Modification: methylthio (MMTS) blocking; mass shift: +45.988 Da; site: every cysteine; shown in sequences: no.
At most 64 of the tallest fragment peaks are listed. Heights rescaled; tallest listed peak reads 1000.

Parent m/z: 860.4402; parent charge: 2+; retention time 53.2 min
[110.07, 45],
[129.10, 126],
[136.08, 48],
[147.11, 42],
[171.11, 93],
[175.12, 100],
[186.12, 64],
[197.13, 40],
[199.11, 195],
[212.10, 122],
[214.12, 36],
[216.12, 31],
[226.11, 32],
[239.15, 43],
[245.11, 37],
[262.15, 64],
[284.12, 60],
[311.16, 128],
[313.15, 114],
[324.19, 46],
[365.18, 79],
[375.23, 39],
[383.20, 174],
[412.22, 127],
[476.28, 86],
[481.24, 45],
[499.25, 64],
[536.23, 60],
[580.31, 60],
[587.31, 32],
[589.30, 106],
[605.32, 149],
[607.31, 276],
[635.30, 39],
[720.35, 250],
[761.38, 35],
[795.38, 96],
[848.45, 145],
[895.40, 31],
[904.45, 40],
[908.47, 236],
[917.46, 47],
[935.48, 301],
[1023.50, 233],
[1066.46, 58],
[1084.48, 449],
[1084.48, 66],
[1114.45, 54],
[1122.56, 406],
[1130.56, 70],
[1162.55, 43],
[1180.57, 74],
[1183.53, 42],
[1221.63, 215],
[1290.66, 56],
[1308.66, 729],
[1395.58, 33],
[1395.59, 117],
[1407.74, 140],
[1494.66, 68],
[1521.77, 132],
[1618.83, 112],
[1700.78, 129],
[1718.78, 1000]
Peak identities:
| m/z | ion |
|---|---|
| 147.11 | y1 +K |
| 795.38 | y6 |
| 908.47 | y7 +L |
| 1023.50 | y8 +D |
| 1122.56 | y9 +V |
| 1221.63 | y10 +V |
| 1308.66 | y11 +S |
| 1407.74 | y12 +V |
| 1521.77 | y13 +N |
| 1618.83 | y14 +P |
| 199.11 | b2 +TP |
| 313.15 | b3 +N |
| 412.22 | b4 +V |
| 499.25 | b5 +S |
| 1290.66 | y11-H2O |
| 481.24 | b5-H2O |
| 580.31 | b6-H2O |
| 171.11 | a2 |
Proposed peptide: TPNVSVVDLTCRLEK [high]
Modified residues: only the fixed ones
Precursor mass error: -2.1 ppm
Share of listed intensity explained: 38%
Cleavage: one end was not made by the enzyme

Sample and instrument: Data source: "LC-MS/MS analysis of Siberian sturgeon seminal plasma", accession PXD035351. The sample was prepared from Acipenser baerii. Experimental condition: material: seminal plasma; treatment: LH-RH injection. Digestion of the proteins employed trypsin. The mass spectrometer was Orbitrap Exploris 480.